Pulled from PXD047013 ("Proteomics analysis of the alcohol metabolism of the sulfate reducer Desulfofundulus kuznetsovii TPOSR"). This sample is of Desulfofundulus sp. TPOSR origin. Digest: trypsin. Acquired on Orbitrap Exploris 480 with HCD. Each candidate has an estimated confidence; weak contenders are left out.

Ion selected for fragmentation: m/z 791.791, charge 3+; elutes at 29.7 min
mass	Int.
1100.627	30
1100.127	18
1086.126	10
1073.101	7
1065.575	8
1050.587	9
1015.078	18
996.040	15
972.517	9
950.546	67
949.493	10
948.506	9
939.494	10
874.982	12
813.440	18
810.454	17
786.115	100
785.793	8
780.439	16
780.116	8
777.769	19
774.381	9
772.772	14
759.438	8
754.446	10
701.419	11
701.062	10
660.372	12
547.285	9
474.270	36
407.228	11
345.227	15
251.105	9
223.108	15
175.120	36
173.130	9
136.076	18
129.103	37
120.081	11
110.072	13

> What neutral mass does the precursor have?
The m/z less the proton mass (1.00728), all multiplied by 3, is 2372.351 Da.

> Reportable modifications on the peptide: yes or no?
No modifications to list.

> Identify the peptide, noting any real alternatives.
LLRLEEILHQRVVGQDEAVR (confident)

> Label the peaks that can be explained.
{"110.072": "imm H", "175.120": "y1", "345.227": "y3", "474.270": "y4", "701.419": "b11++", "754.446": "b6", "774.381": "y7", "785.793": "p-H2O+++", "786.115": "p-NH3+++", "810.454": "y14++", "874.982": "y15++", "939.494": "y16++", "950.546": "b16++", "972.517": "y9", "996.040": "y17++", "1015.078": "b17++", "1050.587": "b18++", "1065.575": "y18-NH3++", "1100.127": "b19++", "1100.627": "b19++ isotope"}

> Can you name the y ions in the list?
y1, y3, y4, y7, y9, y14, y15, y16 and y17.

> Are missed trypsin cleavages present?
Yes; the enzyme missed 2, after R3 and R11.